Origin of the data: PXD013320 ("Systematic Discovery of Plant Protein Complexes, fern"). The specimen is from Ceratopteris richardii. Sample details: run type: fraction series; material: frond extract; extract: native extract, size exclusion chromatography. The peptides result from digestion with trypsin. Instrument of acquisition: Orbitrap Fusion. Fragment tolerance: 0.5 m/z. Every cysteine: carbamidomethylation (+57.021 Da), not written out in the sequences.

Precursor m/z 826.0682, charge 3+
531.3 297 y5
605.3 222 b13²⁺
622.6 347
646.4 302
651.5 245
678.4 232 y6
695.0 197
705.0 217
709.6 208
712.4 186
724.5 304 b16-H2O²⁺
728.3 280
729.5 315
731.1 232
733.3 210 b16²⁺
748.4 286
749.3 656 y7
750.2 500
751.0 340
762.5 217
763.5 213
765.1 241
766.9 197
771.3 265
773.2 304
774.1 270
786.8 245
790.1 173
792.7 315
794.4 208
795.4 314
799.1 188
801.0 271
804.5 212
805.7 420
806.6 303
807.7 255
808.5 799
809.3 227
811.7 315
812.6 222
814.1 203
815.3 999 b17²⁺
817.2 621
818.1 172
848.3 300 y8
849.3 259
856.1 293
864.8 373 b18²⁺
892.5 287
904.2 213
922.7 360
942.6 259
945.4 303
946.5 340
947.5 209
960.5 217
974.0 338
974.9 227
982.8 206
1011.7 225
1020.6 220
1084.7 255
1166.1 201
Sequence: VGSGPSPPVGFQVAANYVAM(+15.99)DPSGR
Confidence in the match: 90%
Mods: oxidation on M20
Monoisotopic mass: 2475.1853 Da
Share of listed intensity explained: 19%
Backbone bonds with an ion: 6 of 24
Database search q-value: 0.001
From protein: peptidylprolyl isomerase (KP509_01G075800, A0A8T2VMJ8)
Protein positions: 119-143
Species: Ceratopteris richardii
Order taken from the database: V1-V13, A14-N16, D21-R25